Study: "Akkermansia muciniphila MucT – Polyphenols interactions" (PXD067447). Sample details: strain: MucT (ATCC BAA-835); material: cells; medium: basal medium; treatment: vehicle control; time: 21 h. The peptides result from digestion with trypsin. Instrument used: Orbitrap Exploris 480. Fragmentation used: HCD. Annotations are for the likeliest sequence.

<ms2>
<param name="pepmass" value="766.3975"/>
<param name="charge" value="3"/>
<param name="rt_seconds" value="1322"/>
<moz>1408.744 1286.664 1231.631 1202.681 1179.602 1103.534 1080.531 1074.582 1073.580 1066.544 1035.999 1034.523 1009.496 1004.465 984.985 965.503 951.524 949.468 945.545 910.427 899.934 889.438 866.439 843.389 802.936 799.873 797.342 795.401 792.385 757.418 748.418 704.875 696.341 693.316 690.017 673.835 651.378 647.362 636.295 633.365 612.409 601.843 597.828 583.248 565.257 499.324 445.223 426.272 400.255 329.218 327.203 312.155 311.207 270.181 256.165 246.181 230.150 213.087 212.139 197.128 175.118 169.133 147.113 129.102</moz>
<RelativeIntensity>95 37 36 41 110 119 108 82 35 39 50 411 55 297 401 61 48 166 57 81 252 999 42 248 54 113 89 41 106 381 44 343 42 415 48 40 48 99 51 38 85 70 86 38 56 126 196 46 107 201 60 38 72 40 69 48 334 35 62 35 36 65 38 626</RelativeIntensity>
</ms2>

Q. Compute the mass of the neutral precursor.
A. 2296.171 Da, found by subtracting 1.00728 from the m/z and multiplying the difference by 3.

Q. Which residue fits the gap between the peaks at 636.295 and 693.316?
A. Between the peaks lies a gap of 57.021, matching glycine (G), for which the residue mass is 57.021.

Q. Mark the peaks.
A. 175.118 (y1 +R), 565.257 (y5), 636.295 (y6 +A), 693.316 (y7 +G), 792.385 (y8 +V), 889.438 (y9 +P), 445.223 (y9²⁺), 1004.465 (y10 +D), 1103.534 (y11 +V), 1231.631 (y12 +K), 673.835 (y13²⁺ +D), 799.873 (y15²⁺ +HD), 843.389 (y16²⁺ +S), 899.934 (y17²⁺ +I), 949.468 (y18²⁺ +V), 984.985 (y19²⁺ +A), 1034.523 (y20²⁺ +V), 690.017 (y20³⁺), 230.150 (b2 +TK), 329.218 (b3 +V), 400.255 (b4 +A), 499.324 (b5 +V), 612.409 (b6 +I), 951.524 (b9 +SHD), 1066.544 (b10 +D), 597.828 (b11²⁺ +K), 647.362 (b12²⁺ +V), 1408.744 (b13 +D), 704.875 (b13²⁺), 802.936 (b15²⁺ +PV), 212.139 (b2-H2O), 311.207 (b3-H2O), 169.133 (internal PV-CO), 197.128 (internal PV), 213.087 (internal DP), 270.181 (internal VAV), 312.155 (internal VDP)

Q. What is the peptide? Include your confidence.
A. TKVAVISHDDKVDPVGACVGMR
Certainty: confident, 99%
Other contenders: none close